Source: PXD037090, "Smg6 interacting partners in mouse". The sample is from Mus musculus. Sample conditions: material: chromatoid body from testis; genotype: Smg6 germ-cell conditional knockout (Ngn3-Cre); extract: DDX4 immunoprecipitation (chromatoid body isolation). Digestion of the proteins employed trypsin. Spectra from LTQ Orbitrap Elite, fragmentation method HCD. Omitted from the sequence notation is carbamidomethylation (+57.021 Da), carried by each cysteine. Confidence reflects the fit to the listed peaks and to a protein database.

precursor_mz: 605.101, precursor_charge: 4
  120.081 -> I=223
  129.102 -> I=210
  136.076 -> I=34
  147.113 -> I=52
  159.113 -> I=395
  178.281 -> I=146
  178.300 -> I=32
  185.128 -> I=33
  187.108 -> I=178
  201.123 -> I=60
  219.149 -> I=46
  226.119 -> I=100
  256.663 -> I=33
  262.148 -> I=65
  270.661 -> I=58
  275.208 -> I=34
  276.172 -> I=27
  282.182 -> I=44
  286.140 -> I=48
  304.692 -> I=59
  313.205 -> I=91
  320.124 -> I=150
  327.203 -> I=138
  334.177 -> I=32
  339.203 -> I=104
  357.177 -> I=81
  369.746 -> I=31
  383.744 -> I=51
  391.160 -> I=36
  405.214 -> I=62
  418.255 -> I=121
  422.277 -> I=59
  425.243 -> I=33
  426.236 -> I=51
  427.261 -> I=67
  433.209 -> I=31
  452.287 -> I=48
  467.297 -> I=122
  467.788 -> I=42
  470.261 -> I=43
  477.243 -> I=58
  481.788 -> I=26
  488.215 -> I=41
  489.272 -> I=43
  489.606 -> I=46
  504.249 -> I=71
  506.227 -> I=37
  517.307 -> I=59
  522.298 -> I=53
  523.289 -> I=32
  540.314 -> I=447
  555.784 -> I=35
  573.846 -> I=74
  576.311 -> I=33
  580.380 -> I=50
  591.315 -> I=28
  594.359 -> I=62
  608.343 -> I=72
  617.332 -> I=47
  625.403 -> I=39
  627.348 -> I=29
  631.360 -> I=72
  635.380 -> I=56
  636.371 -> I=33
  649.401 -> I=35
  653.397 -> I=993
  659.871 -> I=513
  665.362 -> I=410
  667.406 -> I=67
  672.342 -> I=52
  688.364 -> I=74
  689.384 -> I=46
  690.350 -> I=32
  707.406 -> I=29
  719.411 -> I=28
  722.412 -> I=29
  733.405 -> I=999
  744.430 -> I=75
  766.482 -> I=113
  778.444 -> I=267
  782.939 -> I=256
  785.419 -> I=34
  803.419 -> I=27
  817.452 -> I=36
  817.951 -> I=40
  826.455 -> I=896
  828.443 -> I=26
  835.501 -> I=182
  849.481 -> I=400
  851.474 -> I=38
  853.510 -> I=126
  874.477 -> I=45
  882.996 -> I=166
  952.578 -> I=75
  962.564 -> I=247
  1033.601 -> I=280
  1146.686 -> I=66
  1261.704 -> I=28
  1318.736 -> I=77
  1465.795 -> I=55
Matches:
1) SVKPQILSVFGDIALAIGGEFKK: 0.99
Monoisotopic mass: 2416.3730 Da | Share of listed intensity explained: 86% | Cleavages seen: 18 of 22 | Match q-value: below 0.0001 | Protein match: Importin subunit beta-1 (Kpnb1, P70168) | Position in protein: 708-730 | Protein's organism: Mus musculus | Precursor neutral mass: 2416.375 Da | Residues whose order the peaks leave open: S1-V2, K3-Q5, G19-E20
Annotated peaks:
- y14 2+, 733.405
- b6, 653.397
- y16 2+, 826.455
- y13 2+, 659.871
- b5, 540.314
- y6, 665.362
- y8, 849.481
- a2, 159.113
- y10, 1033.601
- y7, 778.444
- y15 2+, 782.939
- y9, 962.564
- immonium F, 120.081
- y1-H2O, 129.102
- b8-H2O, 835.501
- b2, 187.108
- y17 2+, 882.996
- int FGD, 320.124
- b6 2+, 327.203
- b8, 853.510
- int KPQI, 467.297
- b8-H2O 2+, 418.255
- b7, 766.482
- int PQI, 339.203
- int PQ, 226.119
- int GDIA, 357.177
- y13, 1318.736
- b9, 952.578
- y21 3+, 744.430
- y11 2+, 573.846
- y12 2+, 631.360
- y5, 608.343
- b8 2+, 427.261
- y11, 1146.686
- b5-NH3 2+, 262.148
- int EFK, 405.214
- int LS, 201.123
- y10 2+, 517.307
- y3, 422.277
- b5 2+, 270.661
- y14, 1465.795
- y15 3+, 522.298
- y1, 147.113
- b7 2+, 383.744
- int GDI, 286.140
- int PQIL, 452.287
- y14 3+ iso1, 489.606
- y17-NH3 2+, 874.477
- y14 3+, 489.272
- b9-H2O 2+, 467.788
- y16-H2O 2+ iso1, 817.951
- a6, 625.403
- int GGEF, 391.160
- y16-H2O 2+, 817.452
- y2, 275.208
- b6-NH3, 636.371
- int IA, 185.128
- y8 2+, 425.243
- b5-NH3, 523.289
- int SVF, 334.177
- int FGDI, 433.209
- b12-H2O 2+, 627.348
- y5-NH3, 591.315
- b14-H2O 2+, 719.411
- y12, 1261.704
- int FK, 276.172
- y9 2+, 481.788